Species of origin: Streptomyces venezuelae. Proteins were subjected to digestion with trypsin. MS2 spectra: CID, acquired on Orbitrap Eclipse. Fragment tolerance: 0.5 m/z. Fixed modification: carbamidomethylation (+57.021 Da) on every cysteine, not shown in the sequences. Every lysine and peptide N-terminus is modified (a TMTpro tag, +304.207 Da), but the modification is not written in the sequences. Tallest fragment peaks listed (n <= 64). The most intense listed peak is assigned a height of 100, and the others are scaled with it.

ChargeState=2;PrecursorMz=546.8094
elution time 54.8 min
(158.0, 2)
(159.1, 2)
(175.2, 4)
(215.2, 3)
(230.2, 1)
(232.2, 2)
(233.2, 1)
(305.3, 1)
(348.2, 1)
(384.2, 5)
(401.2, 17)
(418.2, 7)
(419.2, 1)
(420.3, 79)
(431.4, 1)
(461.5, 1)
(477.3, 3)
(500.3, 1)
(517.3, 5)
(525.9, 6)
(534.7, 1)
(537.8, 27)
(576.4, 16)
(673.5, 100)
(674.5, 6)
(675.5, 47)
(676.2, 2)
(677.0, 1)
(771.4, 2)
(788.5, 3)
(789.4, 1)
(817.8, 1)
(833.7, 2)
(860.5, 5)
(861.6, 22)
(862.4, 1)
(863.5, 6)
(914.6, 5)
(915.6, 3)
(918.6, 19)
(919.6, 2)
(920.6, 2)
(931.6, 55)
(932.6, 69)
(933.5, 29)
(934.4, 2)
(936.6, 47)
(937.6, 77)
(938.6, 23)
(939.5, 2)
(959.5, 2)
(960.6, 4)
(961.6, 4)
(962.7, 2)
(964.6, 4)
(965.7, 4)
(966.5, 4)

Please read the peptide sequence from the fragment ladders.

The precursor at m/z 546.8094, charge 2+, has a neutral mass of 1091.604 Da.

y series, C-terminal end first, starting from the mass of water plus a proton (19.018):
y1 175.2: +156.2 = R
y2 232.2: +57.0 = G
y3 418.2: +186.0 = W
y4 517.3: +99.1 = V
y? 673.5: +156.2 = a gap that fits R, or G + V (order open)
From the last y ion to the intact peptide (MH+): 419.1 = D with the terminal +304.21

b series (read from the N-terminus; start 1.007, a proton):
b1 420.3: +419.3 = D with the terminal +304.21
b2 477.3: +57.0 = G
b3 576.4: +99.1 = V
b4 675.5: +99.1 = V
b5 861.6: +186.1 = W
b6 918.6: +57.0 = G
What is left from the last b ion to MH+ less water: 156.0 = R

It matches DGVVWGR, which is 1091.605 Da by calculation.

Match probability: 0.99
Fragment annotation:
* 175.2 = y1
* 215.2 = y2-17
* 232.2 = y2
* 401.2 = y3-17
* 418.2 = y3
* 419.2 = y3 13C
* 420.3 = b1
* 477.3 = b2
* 517.3 = y4
* 537.8 = parent-18(2+)
* 576.4 = b3
* 673.5 = y6
* 674.5 = y6 13C
* 675.5 = b4
* 861.6 = b5
* 862.4 = b5 13C
* 918.6 = b6
* 919.6 = b6 13C